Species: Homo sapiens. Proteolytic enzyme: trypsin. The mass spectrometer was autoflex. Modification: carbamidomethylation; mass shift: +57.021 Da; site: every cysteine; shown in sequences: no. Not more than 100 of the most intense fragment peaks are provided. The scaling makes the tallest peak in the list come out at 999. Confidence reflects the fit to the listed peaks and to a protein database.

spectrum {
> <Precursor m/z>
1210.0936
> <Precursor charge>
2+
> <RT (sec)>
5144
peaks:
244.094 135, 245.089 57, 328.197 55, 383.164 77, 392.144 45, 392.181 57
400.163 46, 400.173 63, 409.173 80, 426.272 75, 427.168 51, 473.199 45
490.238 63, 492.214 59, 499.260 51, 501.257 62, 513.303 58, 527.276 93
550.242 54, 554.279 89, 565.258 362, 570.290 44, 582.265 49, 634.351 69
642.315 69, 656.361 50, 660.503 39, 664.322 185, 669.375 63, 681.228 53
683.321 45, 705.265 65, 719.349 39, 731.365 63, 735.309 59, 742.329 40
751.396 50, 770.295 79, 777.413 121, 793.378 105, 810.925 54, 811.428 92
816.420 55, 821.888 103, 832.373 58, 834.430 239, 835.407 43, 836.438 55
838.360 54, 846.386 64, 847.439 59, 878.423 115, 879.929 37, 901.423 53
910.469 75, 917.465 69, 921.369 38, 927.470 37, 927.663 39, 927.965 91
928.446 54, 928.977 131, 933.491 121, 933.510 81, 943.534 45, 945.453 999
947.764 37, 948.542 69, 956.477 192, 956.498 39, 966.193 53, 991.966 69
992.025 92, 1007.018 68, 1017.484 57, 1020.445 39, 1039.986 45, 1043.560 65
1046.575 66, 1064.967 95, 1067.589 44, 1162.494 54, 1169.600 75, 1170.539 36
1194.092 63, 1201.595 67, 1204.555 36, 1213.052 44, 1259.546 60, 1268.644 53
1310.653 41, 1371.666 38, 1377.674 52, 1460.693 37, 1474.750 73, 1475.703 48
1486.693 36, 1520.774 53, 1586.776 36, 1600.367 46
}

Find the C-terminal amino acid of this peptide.
Phenylalanine, i.e. F.

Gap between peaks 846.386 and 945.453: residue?
The interval measures 99.067 and matches valine (V), residue mass 99.068.

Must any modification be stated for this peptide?
Modifications to report: none.

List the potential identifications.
{"YVEPIEDVPCGNIVGLVGVDQF": 0.99}

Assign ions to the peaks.
b8: 945.453
y5: 565.258
y8: 834.430
y6: 664.322
y7: 777.413
internal PIEDV: 554.279
y9: 933.510
y3: 409.173
y14: 1474.750
parent-NH3++: 1201.595
y10: 1046.575
b7: 846.386
b6: 731.365
y4-H2O: 490.238
b11: 1259.546
b3: 392.181
y8-H2O: 816.420
y13: 1377.674
y3-NH3: 392.144
b13: 1486.693

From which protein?
Elongation factor 2 (EEF2, P13639), residues 457 to 478.

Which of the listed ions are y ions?
y3, y5, y6, y7, y8, y9, y10, y13 and y14.

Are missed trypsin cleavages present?
Zero missed sites.